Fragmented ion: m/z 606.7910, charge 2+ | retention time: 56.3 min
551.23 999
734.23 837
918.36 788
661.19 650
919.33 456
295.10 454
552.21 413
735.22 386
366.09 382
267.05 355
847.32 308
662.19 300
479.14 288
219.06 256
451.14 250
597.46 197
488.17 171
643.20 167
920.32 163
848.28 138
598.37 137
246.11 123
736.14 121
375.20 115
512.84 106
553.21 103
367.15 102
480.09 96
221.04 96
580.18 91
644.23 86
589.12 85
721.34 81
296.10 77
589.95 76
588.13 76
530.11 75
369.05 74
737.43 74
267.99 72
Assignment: YMAIMDLEAR 99%
Modifications: none
Calculated mass: 1211.5679 Da
Matched intensity: 53%
Bond coverage: 6 of 9
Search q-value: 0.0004
Residues whose order the peaks leave open: Y1-M2, M5-D6, A9-R10
Fragment ions:
551.23 999 (none)
734.23 837 (y6)
918.36 788 (y8)
661.19 650 (none)
919.33 456 (y8 isotope)
295.10 454 (b2)
552.21 413 (none)
735.22 386 (y6 isotope)
366.09 382 (b3)
267.05 355 (a2)
847.32 308 (y7)
662.19 300 (none)
479.14 288 (b4)
219.06 256 (none)
451.14 250 (a4)
597.46 197 (none)
488.17 171 (y4)
643.20 167 (none)
920.32 163 (none)
848.28 138 (y7 isotope)
598.37 137 (none)
246.11 123 (y2)
736.14 121 (none)
375.20 115 (y3)
512.84 106 (none)
553.21 103 (none)
367.15 102 (b3 isotope)
480.09 96 (b4 isotope)
221.04 96 (none)
580.18 91 (none)
644.23 86 (none)
589.12 85 (none)
721.34 81 (none)
296.10 77 (none)
589.95 76 (none)
588.13 76 (none)
530.11 75 (none)
369.05 74 (none)
737.43 74 (none)
267.99 72 (none)

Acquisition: Digestion protease: trypsin. Fragmented by CID. The fragment scans are low resolution (about ±0.5 m/z).